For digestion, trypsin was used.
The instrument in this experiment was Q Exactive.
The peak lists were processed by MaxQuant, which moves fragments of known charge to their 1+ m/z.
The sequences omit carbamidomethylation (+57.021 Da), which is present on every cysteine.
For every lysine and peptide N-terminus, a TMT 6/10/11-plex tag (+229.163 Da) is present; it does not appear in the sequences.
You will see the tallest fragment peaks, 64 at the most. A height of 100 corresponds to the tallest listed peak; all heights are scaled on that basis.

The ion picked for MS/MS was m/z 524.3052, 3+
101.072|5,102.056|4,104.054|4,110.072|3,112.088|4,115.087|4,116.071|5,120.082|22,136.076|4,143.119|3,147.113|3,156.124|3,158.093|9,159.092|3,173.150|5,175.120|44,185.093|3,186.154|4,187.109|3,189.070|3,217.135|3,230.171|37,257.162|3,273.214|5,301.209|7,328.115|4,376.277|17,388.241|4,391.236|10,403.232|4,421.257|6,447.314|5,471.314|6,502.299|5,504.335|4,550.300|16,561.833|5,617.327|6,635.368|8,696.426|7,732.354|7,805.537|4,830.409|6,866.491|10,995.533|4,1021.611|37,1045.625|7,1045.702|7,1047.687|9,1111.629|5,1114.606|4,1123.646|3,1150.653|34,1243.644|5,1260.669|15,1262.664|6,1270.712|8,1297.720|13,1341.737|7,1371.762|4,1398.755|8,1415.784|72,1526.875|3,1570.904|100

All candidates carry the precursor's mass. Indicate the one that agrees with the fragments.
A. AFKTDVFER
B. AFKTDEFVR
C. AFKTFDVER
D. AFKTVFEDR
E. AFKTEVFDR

Candidate B.

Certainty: confident
Ions assigned: 175.12: y1 | 421.26: y3 | 550.30: y4 | 1270.71: y8 | 301.21: b1 | 805.54: b3 | 1021.61: b5 | 1150.65: b6 | 1297.72: b7 | 158.09: y1-NH3 | 257.16: y2-NH3 | 273.21: a1 | 1570.90: precursor | 102.06: Imm-E | 112.09: Imm-R-NH3 | 120.08: Imm-F | 230.17: tag ion